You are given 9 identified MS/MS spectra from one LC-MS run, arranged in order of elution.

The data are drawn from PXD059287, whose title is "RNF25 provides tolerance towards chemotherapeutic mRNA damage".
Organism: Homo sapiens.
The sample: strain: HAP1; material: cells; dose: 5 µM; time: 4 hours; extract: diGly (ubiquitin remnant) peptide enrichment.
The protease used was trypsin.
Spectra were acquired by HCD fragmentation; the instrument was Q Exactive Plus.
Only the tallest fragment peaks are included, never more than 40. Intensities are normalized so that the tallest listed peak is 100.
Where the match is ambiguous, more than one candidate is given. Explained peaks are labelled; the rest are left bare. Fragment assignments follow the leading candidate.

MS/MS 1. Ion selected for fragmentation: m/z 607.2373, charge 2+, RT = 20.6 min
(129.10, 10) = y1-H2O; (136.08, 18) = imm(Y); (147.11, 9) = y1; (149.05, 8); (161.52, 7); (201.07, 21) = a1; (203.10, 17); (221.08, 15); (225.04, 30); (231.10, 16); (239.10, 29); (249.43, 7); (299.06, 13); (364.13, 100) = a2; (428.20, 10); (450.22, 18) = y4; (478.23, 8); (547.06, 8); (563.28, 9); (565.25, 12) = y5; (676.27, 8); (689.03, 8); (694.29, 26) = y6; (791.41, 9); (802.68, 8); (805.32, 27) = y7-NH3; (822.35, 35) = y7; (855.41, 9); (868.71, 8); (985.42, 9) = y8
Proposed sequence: C[+125.0477]YQEDSSEK (confidence 90%)
Neutral mass: 1212.460 Da

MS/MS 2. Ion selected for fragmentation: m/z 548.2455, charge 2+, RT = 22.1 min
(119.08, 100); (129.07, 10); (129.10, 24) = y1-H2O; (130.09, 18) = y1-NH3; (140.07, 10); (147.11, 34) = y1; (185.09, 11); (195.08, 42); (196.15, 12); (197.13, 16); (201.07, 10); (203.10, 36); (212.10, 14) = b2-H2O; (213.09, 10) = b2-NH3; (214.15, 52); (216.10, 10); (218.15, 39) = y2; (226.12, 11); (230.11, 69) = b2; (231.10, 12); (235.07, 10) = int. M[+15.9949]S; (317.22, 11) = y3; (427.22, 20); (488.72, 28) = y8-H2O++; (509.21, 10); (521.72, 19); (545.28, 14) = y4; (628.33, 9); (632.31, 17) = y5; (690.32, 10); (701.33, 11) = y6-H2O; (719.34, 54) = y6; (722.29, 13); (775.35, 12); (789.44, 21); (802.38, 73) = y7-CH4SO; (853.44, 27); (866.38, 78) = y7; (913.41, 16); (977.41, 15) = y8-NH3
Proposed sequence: TQM[+15.9949]SSC[+125.0477]VAK (confidence 90%)
Neutral mass: 1094.476 Da

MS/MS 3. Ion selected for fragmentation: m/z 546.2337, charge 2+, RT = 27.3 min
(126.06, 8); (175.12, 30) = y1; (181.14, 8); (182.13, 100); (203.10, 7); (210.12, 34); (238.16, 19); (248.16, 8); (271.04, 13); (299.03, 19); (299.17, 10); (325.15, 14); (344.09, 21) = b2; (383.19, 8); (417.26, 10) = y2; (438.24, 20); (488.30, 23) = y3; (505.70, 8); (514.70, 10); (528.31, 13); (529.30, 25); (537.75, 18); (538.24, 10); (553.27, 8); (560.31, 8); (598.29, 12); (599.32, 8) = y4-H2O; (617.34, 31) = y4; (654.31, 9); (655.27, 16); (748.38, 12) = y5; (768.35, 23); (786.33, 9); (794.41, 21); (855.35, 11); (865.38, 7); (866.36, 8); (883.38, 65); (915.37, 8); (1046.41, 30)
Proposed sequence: C[+125.0477]DMEAK[+114.0429]R (confidence 90%)
Neutral mass: 1090.453 Da

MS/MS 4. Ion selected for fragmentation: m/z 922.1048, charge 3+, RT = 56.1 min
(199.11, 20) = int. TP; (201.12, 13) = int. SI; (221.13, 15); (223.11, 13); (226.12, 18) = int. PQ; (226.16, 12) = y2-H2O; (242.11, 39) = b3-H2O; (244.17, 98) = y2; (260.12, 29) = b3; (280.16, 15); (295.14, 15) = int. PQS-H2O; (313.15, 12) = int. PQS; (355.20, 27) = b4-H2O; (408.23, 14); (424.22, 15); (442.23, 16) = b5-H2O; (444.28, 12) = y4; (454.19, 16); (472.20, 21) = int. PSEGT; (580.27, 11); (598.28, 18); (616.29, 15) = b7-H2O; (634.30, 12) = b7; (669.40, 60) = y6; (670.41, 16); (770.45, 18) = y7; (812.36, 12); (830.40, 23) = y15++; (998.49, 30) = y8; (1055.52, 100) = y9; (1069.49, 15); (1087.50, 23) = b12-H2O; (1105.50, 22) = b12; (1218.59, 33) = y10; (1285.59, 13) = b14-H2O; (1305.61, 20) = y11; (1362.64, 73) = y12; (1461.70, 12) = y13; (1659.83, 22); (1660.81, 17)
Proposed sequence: TASISSSPSEGTPTVGSYGC[+125.0477]TPQSLPK (confidence 90%)
Neutral mass: 2763.293 Da

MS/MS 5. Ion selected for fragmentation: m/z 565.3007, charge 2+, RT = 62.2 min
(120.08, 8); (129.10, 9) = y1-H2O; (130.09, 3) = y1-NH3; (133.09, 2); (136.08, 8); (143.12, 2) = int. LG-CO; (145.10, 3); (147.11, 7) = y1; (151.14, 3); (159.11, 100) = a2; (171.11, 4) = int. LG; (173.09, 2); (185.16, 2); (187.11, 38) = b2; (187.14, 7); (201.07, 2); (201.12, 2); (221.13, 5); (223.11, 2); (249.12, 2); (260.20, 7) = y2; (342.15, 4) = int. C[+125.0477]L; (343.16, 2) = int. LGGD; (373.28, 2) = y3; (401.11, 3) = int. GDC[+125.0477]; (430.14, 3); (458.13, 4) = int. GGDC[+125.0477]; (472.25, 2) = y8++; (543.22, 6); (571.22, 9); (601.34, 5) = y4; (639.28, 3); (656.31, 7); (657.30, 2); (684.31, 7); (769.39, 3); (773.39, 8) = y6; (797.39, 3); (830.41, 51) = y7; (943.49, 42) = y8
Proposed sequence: SVLGGDC[+125.0477]LLK (confidence 90%)
Neutral mass: 1128.587 Da

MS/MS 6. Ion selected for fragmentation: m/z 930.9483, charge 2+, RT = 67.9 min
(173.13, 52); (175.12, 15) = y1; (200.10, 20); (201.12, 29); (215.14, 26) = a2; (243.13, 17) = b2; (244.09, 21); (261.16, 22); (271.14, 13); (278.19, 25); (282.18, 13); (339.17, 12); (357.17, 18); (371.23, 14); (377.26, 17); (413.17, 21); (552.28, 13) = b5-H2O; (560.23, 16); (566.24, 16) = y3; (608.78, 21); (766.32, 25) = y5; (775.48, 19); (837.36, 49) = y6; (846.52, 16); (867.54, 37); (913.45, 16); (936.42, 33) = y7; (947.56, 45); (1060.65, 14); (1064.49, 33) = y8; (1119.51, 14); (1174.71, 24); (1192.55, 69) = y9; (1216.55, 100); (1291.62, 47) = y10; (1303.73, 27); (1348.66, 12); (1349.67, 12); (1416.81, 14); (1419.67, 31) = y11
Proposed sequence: ELAQQVQQVAAEYC[+125.0477]R (confidence 90%)
Neutral mass: 1859.882 Da

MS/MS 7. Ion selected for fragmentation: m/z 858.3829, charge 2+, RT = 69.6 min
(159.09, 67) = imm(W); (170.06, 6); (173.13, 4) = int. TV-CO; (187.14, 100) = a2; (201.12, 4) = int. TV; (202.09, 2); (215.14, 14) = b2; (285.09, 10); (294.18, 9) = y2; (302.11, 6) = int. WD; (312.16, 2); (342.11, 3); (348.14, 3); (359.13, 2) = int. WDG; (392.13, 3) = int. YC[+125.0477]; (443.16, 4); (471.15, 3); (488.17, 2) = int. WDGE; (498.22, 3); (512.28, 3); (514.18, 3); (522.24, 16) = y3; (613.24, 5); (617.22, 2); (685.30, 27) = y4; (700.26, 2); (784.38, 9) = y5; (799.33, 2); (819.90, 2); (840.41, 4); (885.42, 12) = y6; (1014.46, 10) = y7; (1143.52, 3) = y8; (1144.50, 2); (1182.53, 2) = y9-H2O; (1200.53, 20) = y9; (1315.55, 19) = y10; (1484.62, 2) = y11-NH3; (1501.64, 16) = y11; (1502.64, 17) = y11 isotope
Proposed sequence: TIWDGEETVYC[+125.0477]FK (confidence 90%)
Neutral mass: 1714.751 Da

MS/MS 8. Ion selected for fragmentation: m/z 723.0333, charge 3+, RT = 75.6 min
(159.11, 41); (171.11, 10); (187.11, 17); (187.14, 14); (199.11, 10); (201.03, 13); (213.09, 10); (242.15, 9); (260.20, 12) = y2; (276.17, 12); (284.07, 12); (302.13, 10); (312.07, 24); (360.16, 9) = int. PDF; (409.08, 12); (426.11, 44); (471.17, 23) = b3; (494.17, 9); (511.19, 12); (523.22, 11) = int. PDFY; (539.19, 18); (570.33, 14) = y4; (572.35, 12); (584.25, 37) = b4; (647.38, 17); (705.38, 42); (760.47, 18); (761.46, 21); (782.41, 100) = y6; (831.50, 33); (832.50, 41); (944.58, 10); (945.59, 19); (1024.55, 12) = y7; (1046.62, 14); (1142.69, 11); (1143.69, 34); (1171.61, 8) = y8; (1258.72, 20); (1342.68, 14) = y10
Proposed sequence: C[+125.0477]QNILQGNFK[+114.0429]PDFYLK (confidence 90%)
Neutral mass: 2166.078 Da

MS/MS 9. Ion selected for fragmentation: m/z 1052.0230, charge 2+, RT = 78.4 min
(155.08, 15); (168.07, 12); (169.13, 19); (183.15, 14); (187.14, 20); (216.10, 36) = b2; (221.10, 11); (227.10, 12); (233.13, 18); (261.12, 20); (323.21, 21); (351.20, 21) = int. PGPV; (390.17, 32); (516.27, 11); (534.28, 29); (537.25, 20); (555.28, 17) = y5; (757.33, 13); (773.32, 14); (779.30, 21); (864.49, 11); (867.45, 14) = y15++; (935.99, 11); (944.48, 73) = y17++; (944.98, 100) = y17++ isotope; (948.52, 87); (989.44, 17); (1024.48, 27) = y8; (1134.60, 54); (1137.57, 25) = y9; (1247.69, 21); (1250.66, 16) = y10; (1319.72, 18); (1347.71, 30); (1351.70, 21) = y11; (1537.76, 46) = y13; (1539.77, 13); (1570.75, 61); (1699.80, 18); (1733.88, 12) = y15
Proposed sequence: TNPGPVGETLLC[+125.0477]QLSSYAK (confidence 90%)
Neutral mass: 2102.031 Da